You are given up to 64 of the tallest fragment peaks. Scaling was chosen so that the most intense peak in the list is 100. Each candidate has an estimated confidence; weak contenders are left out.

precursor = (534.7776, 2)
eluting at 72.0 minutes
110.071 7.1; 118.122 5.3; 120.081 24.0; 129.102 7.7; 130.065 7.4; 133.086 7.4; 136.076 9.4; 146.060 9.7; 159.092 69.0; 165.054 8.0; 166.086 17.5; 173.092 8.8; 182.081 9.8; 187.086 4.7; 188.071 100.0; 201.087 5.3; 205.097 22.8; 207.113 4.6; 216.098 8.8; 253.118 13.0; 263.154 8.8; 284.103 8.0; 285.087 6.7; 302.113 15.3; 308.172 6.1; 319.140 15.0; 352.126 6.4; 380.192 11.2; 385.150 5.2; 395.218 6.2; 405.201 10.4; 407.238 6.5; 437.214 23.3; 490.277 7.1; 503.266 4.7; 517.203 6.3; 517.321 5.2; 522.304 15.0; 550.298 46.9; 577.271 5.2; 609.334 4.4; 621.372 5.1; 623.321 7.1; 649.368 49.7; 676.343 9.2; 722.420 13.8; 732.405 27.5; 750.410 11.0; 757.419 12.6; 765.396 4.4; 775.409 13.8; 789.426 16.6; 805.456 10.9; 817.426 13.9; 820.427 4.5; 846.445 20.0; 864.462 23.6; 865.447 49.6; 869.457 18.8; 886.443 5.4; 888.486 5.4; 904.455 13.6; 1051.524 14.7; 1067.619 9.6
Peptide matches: {"IEHGIVTNW": "99%"}
PTMs: none
Theoretical neutral mass: 1067.5400 Da
Precursor mass error: +0.6 ppm
Share of listed intensity explained: 43%
Backbone bonds with an ion: 6 of 8
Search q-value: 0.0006
Order not shown by the fragments: I1-H3
Fragment assignments: y1 +W at 205.097 | y2 +N at 319.140 | b3 +IEH at 380.192 | b4 +G at 437.214 | b5 +I at 550.298 | b6 +V at 649.368 | b7 +T at 750.410 | b8 +N at 864.462 | y1-H2O at 187.086 | y2-NH3 at 302.113 | y7-NH3^2 at 405.201 | b7-H2O at 732.405 | b8-H2O at 846.445 | a5 at 522.304 | a6 at 621.372 | a7 at 722.420 | int. HGI at 308.172 | int. HGIV at 407.238 | Imm-H at 110.071 | Imm-W at 159.092

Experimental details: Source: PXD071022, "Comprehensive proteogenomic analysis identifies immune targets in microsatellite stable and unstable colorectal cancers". The sample comes from Homo sapiens. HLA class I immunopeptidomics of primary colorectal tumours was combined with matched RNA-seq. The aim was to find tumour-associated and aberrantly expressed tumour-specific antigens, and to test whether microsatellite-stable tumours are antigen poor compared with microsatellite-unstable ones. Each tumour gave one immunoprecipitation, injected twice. Recorded for this sample: material: primary tumor tissue (sigmoid colon); clinical group: colon adenocarcinoma; extract: HLA class I peptides (W6/32 immunoprecipitation). Protease digestion: not performed. Mass spectrometer used: Orbitrap Ascend.